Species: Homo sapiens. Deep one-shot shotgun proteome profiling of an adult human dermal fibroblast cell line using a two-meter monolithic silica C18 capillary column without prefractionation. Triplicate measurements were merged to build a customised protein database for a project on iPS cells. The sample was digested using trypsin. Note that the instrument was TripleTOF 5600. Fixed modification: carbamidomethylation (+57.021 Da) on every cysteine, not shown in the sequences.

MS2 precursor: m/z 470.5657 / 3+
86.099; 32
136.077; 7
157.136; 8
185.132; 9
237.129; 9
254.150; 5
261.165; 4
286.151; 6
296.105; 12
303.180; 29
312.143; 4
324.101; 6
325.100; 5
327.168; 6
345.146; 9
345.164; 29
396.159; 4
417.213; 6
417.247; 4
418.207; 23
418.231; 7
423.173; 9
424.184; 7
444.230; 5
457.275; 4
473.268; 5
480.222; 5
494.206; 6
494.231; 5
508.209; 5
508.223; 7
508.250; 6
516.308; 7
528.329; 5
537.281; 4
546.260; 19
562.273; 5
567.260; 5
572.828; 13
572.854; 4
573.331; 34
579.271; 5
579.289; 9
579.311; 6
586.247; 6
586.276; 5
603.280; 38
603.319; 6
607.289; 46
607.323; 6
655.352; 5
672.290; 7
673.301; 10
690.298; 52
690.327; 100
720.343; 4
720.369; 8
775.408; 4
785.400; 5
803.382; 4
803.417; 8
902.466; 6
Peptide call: ALCYVISGQDQR (confidence 0.99)
PTMs: only the fixed ones | Chemical formula: C59H96N18O20S | Calculated mass: 1408.6769 Da | Precursor mass error: -1.2 ppm | Backbone bonds with an ion: 9 of 11 | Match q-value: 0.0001 | Neutral mass: 1408.675 Da | Order not fixed by the main ion series: A1-L2, Q11-R12
Peaks accounted for: 86.099 (L/I immonium); 136.077 (Y immonium); 157.136 (a(2)); 185.132 (b(2)); 286.151 (y(2)-NH3); 296.105 (CY-CO internal); 303.180 (y(2)); 324.101 (CY internal); 345.164 (b(3)); 418.207 (y(3)); 423.173 (CYV internal); 508.223 (b(4)); 546.260 (y(4)); 586.247 (y(5)-NH3); 603.280 (y(5)); 607.289 (b(5)); 673.301 (y(6)-NH3); 690.327 (y(6)); 720.369 (b(6)); 785.400 (y(7)-H2O); 902.466 (y(8))